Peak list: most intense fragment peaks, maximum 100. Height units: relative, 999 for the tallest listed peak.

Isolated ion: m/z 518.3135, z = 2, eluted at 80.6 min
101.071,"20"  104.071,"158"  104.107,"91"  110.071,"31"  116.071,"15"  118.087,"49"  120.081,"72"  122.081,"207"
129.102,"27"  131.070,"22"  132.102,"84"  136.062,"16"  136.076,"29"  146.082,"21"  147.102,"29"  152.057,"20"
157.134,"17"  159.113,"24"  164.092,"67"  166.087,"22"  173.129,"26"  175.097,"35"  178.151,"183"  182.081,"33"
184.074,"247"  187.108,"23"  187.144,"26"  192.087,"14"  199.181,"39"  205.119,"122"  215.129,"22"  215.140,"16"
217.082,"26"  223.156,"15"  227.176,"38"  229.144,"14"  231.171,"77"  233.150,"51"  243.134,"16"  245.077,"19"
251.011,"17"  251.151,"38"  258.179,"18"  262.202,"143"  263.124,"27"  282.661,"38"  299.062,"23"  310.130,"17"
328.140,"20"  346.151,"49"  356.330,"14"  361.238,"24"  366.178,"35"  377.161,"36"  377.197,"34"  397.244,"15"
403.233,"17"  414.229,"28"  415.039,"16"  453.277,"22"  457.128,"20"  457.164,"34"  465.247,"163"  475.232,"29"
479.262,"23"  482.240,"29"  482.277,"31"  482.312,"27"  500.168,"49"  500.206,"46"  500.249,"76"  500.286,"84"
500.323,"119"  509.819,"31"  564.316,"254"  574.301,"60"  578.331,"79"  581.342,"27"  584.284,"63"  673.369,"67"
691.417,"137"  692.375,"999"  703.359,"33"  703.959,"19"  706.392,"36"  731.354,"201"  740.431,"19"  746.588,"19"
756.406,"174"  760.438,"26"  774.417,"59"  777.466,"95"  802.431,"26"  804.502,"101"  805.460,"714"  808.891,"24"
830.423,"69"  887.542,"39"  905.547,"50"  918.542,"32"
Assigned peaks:
118.087: y1
231.171: y2
251.151: b2
366.178: b3
465.247: b4
564.316: b5
282.661: b5^2+
692.375: b6
805.460: b7
403.233: b7^2+
918.542: b8
223.156: a2
777.466: a7
101.071: immonium Q
110.071: immonium H
Assignment: HLDVVQLLV
Assignment confidence: 99%
Mods: none | Formula: C48H82N12O13 | Monoisotopic mass: 1034.6124 Da | Precursor error: +0.0 ppm | Explained intensity: 37% | Bonds covered: 7 of 8 | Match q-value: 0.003 | Source protein: Ankyrin repeat domain-containing protein 17 (ANKRD17, O75179) | Residues: 1365-1373 | Protein's organism: Homo sapiens | Precursor neutral mass: 1034.612 Da

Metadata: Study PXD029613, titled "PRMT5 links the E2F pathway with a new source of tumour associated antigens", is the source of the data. Origin (species): Homo sapiens. Recorded for this sample: strain: HCT116; material: colon cancer cells. The peptides were measured without protease digestion. The instrument in this experiment was Orbitrap Fusion Lumos.